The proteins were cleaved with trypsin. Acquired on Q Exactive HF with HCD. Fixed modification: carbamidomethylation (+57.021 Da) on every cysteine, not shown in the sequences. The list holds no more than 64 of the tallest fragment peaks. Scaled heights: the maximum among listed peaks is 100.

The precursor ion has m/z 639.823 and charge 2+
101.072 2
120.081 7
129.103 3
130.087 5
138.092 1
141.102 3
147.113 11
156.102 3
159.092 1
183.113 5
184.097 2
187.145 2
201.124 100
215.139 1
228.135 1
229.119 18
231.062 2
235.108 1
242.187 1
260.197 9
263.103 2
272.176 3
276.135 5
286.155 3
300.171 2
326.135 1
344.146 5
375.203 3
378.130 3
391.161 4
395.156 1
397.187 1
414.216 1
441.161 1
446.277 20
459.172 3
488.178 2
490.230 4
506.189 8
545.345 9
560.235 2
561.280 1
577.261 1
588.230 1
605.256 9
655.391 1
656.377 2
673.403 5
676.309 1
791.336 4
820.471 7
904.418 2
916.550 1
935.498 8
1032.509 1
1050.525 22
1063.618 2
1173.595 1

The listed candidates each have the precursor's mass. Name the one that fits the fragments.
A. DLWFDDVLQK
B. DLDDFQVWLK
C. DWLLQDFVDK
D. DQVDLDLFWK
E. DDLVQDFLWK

Answer: B
The b and y ion matches total 3 for A, 11 for B, 1 for C, 1 for D and 5 for E.

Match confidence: firm, 99%
Assigned peaks: 101.072 (imm. Q), 120.081 (imm. F), 129.103 (y1-H2O), 130.087 (y1-NH3), 147.113 (y1), 159.092 (imm. W), 201.124 (a2), 228.135 (int QV), 229.119 (b2), 231.062 (int DD), 235.108 (int DF-CO), 242.187 (y2-H2O), 260.197 (y2), 263.103 (int DF), 272.176 (int WL-CO), 276.135 (int FQ), 286.155 (int VW), 300.171 (int WL), 326.135 (b3-H2O), 344.146 (b3), 375.203 (int FQV), 378.130 (int DDF), 391.161 (int DFQ), 414.216 (int QVW), 441.161 (b4-H2O), 446.277 (y3), 459.172 (b4), 490.230 (int DFQV), 506.189 (int DDFQ), 545.345 (y4), 561.280 (int FQVW), 588.230 (b5-H2O), 656.377 (y5-NH3), 673.403 (y5), 820.471 (y6), 935.498 (y7), 1032.509 (y8-H2O), 1050.525 (y8)